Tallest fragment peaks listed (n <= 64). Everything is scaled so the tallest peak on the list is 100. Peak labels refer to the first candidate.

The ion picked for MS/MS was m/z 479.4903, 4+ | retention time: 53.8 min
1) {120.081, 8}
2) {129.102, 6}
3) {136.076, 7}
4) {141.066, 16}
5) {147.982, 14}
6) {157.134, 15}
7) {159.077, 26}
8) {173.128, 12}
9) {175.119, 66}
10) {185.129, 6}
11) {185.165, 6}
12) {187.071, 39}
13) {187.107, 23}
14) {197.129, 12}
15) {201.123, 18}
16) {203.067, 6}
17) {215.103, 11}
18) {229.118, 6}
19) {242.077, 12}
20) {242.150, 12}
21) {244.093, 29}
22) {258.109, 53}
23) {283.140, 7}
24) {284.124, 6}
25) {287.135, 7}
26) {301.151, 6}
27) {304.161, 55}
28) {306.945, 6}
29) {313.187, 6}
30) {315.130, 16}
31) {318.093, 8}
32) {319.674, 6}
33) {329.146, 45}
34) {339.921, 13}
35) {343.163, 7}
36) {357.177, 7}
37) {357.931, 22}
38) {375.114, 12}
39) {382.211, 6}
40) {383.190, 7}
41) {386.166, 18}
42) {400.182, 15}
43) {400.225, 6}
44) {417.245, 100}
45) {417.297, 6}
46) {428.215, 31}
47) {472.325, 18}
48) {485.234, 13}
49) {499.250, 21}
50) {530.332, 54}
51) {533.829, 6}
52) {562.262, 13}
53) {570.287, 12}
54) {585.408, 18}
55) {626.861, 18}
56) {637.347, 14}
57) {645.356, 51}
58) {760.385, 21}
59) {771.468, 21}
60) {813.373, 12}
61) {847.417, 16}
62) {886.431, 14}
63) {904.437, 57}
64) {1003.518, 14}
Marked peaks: 175.12: y1 +R, 304.16: y2 +E, 417.25: y3 +I, 530.33: y4 +L, 645.36: y5 +D, 760.39: y6 +D, 847.42: y7 +S, 904.44: y8 +G, 187.07: b2 +AD, 258.11: b3 +A, 329.15: b4 +A, 428.22: b5 +V, 499.25: b6 +A, 570.29: b7 +A, 813.37: b10 +GAD, 287.14: y2-NH3, 886.43: y8-H2O, 159.08: a2, 301.15: a4, 400.23: a5, 187.11: DV-CO internal, 201.12: DL-CO internal, 203.07: SD internal, 215.10: DV internal, 229.12: DL internal, 242.15: AAV internal, 244.09: GAD internal, 313.19: AAVA internal, 315.13: AGAD internal, 318.09: SDD internal, 343.16: GADV internal, 357.18: DAAV internal, 375.11: GSDD internal
Putative IDs: {"ADAAVAAGADVVGSDDLIER": 0.99}
PTMs: none
Molecular formula: C79H131N23O32
Error: -0.5 ppm
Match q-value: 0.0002
Taxon: Mycobacterium tuberculosis
Neutral mass: 1913.932 Da

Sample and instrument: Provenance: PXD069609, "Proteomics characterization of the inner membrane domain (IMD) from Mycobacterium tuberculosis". Origin (species): Mycobacterium tuberculosis TBR27. Conditions of this sample: material: inner membrane domain fraction; medium: Middlebrook 7H9 with OADC. Protein cleavage by trypsin. The peptides were measured on Q Exactive.